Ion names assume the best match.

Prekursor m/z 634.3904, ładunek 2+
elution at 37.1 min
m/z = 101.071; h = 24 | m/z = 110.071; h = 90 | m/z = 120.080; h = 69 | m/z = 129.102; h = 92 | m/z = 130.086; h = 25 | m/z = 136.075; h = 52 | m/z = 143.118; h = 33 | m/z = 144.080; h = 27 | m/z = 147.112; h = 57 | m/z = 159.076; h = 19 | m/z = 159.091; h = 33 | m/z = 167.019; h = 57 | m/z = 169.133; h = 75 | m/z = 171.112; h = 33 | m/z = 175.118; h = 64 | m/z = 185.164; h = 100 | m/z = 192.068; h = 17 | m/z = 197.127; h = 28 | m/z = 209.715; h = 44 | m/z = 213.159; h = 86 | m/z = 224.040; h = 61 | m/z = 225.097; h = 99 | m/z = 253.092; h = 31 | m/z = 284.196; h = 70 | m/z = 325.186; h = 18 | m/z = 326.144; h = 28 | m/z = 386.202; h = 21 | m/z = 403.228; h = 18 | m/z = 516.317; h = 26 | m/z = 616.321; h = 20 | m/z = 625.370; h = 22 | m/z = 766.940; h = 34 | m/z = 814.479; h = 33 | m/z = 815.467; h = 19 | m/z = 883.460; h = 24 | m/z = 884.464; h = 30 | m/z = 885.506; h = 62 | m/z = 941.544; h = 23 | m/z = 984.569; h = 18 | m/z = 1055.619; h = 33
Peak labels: 147.112 (y1 +K); 403.228 (y3 +QQ); 516.317 (y4 +L); 814.479 (y7 +GQI); 885.506 (y8 +A); 984.569 (y9 +V); 1055.619 (y10 +A); 213.159 (b2 +LV); 284.196 (b3 +A); 129.102 (y1-H2O); 130.086 (y1-NH3); 386.202 (y3-NH3); 185.164 (a2); 101.071 (imm. Q)
Potential peptides: {"LVAVAGQILQQK": "99%"}
Mods: none
Theoretical neutral mass: 1266.7660 Da
Matched intensity: 39%
Backbone bonds with an ion: 7 of 11
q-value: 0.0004
Observed mass: 1266.766 Da
Order not shown by the fragments: L1-V2, G6-I8

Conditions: Digestion was done with trypsin. The instrument used was Q Exactive HF.